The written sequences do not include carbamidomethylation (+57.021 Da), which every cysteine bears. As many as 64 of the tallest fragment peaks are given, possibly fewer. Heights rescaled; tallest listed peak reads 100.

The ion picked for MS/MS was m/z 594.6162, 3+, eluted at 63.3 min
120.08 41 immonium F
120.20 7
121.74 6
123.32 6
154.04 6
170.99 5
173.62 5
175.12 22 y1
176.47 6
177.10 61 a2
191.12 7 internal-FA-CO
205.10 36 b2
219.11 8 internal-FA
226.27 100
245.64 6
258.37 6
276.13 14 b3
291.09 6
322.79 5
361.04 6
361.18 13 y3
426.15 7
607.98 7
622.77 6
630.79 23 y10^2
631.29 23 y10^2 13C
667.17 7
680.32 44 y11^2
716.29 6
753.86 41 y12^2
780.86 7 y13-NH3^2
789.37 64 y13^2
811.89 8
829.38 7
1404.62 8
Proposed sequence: GFAFVNYVHRDDADR (prob. 90%)
Modifications: none; Chemical formula: C79H112N24O24; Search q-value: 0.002; Source protein: Eukaryotic translation initiation factor 3 subunit G (CHLRE_06g269450v5, A0A2K3DN75); Taxon: Chlamydomonas reinhardtii

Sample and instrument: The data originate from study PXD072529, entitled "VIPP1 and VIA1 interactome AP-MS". Species in the dataset: Synechocystis sp. PCC 6803 and Chlamydomonas reinhardtii. Sample details: extract: co-immunoprecipitation eluate, in-gel trypsin digest. Digestion: trypsin. Peptide fragmentation: HCD.